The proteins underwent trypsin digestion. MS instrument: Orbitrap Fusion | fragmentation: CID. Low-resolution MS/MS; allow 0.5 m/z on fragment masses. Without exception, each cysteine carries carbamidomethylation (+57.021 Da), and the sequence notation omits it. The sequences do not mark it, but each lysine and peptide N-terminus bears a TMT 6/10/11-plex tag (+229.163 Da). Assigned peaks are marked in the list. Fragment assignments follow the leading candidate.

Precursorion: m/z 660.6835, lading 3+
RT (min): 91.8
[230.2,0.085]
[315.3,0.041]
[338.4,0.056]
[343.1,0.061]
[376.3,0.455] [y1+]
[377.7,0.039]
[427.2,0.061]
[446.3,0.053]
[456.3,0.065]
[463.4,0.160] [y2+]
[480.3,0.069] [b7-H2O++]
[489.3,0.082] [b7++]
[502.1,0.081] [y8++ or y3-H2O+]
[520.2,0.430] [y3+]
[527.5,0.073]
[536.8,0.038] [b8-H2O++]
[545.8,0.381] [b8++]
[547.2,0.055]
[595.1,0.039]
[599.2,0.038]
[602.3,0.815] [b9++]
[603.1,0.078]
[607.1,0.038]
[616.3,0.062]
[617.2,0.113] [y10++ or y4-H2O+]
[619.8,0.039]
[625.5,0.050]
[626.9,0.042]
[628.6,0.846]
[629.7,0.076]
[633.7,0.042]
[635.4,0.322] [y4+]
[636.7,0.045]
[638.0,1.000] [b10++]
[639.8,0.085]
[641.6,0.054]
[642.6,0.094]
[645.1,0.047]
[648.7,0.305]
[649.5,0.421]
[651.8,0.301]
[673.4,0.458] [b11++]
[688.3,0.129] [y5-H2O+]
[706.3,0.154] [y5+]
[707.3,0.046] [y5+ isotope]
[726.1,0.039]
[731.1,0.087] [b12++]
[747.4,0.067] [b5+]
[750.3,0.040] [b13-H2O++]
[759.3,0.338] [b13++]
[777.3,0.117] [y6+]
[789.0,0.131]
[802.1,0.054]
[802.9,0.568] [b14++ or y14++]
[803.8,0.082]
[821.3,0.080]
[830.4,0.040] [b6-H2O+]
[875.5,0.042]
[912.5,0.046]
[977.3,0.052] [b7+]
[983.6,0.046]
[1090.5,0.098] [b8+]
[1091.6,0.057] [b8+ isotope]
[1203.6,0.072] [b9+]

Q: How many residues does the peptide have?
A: Residue count: 15.

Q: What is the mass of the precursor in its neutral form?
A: Taking the proton mass 1.00728 off the m/z and then multiplying by 3 gives 1979.029 Da.

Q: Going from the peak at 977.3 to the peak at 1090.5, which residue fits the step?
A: The spacing comes out at 113.2. That corresponds to leucine or isoleucine (L/I), residue mass 113.1.

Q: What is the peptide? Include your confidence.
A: M(+15.99)DGPTTELIAADGSK, probability 0.99

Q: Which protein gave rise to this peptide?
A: Kinesin-related protein 1 (PAPYR_4179, A0ABQ8UPZ6), residues 29 to 43.

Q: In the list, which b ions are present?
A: b5, b7, b8, b9, b10, b11, b12 and b13.

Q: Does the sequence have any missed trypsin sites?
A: Zero.

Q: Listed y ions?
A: y1, y2, y3, y4, y5 and y6.